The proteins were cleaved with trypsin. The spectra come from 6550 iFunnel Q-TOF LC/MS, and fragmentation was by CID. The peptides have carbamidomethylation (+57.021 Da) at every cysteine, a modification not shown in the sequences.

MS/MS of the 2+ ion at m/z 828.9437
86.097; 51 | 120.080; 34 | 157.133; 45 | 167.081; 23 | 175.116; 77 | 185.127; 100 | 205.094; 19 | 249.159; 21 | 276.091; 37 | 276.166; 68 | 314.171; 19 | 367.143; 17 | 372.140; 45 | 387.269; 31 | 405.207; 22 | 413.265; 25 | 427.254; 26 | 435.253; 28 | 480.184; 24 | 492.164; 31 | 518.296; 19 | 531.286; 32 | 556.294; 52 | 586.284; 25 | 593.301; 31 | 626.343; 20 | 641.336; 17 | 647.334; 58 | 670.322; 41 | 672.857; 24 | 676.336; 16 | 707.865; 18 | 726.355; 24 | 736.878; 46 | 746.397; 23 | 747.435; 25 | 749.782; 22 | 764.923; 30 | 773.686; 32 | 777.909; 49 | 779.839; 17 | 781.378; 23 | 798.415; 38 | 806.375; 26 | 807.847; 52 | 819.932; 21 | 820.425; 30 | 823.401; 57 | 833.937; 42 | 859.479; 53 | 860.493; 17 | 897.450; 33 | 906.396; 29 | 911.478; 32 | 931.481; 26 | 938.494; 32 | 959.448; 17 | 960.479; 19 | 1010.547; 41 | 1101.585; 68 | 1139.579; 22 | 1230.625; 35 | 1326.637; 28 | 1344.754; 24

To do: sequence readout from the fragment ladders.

Precursor m/z 828.9437, charge 2+, neutral mass 1655.873 Da.

y series, read from the C-terminus, beginning at water plus a proton (19.018):
y1 175.116: +156.098 = R
y2 276.166: +101.050 = T
y3 405.207: +129.041 = E
y4 518.296: +113.089 = L/I
y5 647.334: +129.038 = E
y6 746.397: +99.063 = V
y7 859.479: +113.082 = L/I
y9 1101.585: +242.106 = a gap that may be N + Q (this step gives no order)
y10 1230.625: +129.040 = E
Delta (MH+ - last y): 426.26 = a gap of unknown composition

b ladder, starting at 1.007 for a proton, read from the N-terminus:
b2 185.127: +184.120 = a gap that may be A + L/I (this step gives no order)
b3 314.171: +129.044 = E
b4 427.254: +113.083 = L/I
b5 556.294: +129.040 = E
b? 911.478: +355.184 = a gap of unknown composition
b? 1010.547: +99.069 = V
b? 1139.579: +129.032 = E

Together the steps give {184.120}ELE{242.106}LVELETR, with each open stretch written as its mass. L = Leu or Ile.

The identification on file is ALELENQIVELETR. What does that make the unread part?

AL accounts for the 184.120 gap (calc. 184.121).
NQ accounts for the 242.106 gap (calc. 242.102).
Total: 1655.873 Da calculated, 1655.873 Da from the precursor.

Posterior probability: 99%
Fragment assignments: y1 at 175.116; y2 at 276.166; y3 at 405.207; y4 at 518.296; y5 at 647.334; y6 at 746.397; y7 at 859.479; y9 at 1101.585; y10 at 1230.625; y12 2+ at 736.878; b2 at 185.127; b3 at 314.171; b4 at 427.254; b5 at 556.294; b8 at 911.478; b9 at 1010.547; b10 at 1139.579; b7-NH3 at 781.378; a2 at 157.133; parent-H2O 2+ at 819.932; parent-NH3 2+ at 820.425; imm(L/I) at 86.097